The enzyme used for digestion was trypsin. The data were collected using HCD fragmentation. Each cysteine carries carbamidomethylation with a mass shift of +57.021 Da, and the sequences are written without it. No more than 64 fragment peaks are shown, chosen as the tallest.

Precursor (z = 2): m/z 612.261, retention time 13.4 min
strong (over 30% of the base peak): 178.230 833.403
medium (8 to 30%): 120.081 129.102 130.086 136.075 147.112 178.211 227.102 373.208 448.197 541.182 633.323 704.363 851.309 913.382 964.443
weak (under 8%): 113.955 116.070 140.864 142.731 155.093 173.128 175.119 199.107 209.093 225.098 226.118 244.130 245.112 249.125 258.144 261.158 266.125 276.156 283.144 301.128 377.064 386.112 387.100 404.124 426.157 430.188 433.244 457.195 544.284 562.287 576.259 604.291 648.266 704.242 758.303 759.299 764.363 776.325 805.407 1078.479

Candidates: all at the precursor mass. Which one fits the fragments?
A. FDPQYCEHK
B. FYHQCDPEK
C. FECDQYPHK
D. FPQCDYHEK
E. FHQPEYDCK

Answer B: FYHQCDPEK. For the b and y ions, the match counts are 1 for A, 11 for B, 2 for C, 2 for D and 1 for E.

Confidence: 99%
Assignments: imm(F) (120.081), y(1)-H2O (129.102), y(1)-NH3 (130.086), imm(Y) (136.075), y(1) (147.112), y(2)-H2O (258.144), y(2) (276.156), a(2) (283.144), y(3) (373.208), int. QCD (404.124), b(6)(2+) (426.157), b(3)-H2O (430.188), b(3) (448.197), y(7)(2+) (457.195), int. HQCD (541.182), b(4) (576.259), y(5) (648.266), y(6)-NH3 (759.299), y(6) (776.325), b(6) (851.309), y(7) (913.382)